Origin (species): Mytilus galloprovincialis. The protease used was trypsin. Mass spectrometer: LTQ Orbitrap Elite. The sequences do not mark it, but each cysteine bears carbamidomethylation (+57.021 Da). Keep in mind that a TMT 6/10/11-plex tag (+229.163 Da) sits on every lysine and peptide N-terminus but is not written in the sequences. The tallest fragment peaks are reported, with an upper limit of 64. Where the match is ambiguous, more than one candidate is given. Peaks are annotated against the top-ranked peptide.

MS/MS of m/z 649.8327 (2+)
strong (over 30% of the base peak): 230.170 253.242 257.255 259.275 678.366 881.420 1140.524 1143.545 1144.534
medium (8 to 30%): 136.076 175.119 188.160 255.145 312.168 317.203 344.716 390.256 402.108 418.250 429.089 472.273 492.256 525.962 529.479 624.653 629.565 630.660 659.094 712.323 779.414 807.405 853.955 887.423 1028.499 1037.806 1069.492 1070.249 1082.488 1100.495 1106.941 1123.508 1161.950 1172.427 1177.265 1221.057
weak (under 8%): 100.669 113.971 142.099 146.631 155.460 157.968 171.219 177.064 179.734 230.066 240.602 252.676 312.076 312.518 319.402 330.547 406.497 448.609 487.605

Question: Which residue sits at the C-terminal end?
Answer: Arginine [R].

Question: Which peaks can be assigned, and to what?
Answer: 230.170: intact tag, 881.420: y7, 678.366: b4, 807.405: b5, 312.168: y3-NH3, 175.119: y1, 255.145: y2-NH3, 492.256: y4, 418.250: b2, 136.076: imm Y, 779.414: a5, 317.203: b1, 390.256: a2

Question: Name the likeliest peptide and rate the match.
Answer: STPYEYGPR [95%]

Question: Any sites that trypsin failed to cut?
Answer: Missed cleavages: none.

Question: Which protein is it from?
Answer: Uncharacterized protein (MGAL_10B026829, A0A8B6HMS4), residues 941 to 949.